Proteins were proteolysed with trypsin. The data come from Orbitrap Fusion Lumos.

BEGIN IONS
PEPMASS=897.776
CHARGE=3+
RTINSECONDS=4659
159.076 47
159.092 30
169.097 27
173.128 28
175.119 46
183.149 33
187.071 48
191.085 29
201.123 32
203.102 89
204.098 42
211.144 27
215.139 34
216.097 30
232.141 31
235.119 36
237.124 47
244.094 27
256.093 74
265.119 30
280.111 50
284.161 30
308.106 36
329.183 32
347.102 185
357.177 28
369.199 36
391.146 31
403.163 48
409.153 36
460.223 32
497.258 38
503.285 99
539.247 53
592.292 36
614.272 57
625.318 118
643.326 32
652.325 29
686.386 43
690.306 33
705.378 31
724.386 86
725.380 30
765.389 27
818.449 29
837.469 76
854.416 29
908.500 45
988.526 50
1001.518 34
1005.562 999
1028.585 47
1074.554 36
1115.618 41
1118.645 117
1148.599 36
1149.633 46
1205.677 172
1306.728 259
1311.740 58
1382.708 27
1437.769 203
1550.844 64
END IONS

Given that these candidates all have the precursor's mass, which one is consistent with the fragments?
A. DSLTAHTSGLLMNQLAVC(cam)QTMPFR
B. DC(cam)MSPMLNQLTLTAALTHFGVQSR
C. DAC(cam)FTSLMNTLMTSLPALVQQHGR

Choose C, DAC(cam)FTSLMNTLMTSLPALVQQHGR. Matched b and y ions per candidate: 1 for A, 1 for B and 17 for C.

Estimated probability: 0.99
Marked peaks: 175.119 -> y1, 232.141 -> y2, 369.199 -> y3, 497.258 -> y4, 625.318 -> y5, 724.386 -> y6, 837.469 -> y7, 908.500 -> y8, 1005.562 -> y9, 503.285 -> y9^2, 1118.645 -> y10, 1205.677 -> y11, 1306.728 -> y12, 1437.769 -> y13, 1550.844 -> y14, 187.071 -> b2, 347.102 -> b3, 988.526 -> y9-17, 159.076 -> a2, 169.097 -> PA internal, 173.128 -> SL-28 internal, 183.149 -> LP-28 internal, 201.123 -> SL internal, 211.144 -> LP internal, 215.139 -> TL internal, 216.097 -> NT internal, 280.111 -> C(cam)F-28 internal, 308.106 -> C(cam)F internal, 329.183 -> NTL internal, 391.146 -> C(cam)FT-18 internal, 409.153 -> C(cam)FT internal, 460.223 -> LMNT internal